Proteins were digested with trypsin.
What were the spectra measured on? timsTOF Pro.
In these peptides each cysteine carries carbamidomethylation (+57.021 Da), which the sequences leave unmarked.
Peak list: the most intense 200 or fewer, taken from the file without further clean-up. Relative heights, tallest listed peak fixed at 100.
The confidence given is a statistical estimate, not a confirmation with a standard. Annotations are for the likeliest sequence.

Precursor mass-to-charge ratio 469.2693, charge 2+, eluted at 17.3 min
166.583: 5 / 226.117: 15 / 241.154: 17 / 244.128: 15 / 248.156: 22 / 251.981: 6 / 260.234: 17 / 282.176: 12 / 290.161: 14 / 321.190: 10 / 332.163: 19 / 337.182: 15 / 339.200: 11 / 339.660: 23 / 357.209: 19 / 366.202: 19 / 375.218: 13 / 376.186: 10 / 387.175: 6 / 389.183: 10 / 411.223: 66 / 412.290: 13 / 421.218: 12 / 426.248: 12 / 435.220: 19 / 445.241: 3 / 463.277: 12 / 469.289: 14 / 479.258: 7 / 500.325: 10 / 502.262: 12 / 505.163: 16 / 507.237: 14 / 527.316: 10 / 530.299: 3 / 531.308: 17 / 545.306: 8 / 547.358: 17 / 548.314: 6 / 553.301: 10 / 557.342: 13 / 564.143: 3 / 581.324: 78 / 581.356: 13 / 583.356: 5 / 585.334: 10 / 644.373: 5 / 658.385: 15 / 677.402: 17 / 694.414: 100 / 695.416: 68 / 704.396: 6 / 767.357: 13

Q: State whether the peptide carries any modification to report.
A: No modification to report.

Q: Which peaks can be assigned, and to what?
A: y2 at 248.16, y3 at 411.22, y5 at 581.32, y6 at 694.41, b2 at 244.13, b3 at 357.21, b5 at 527.32, b2-H2O at 226.12, b3-H2O at 339.20, b6-NH3++ at 337.18, int KLGI at 412.29, int GIYT at 435.22, y6 13C at 695.42

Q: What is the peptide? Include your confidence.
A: DKLGIYTK (85%)

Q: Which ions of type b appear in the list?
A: b2, b3 and b5.

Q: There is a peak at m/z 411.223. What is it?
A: mz=411.223; ion=y3; description=the last 3 residues (YTK), charge 1+

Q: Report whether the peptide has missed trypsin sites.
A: 1 (after K2).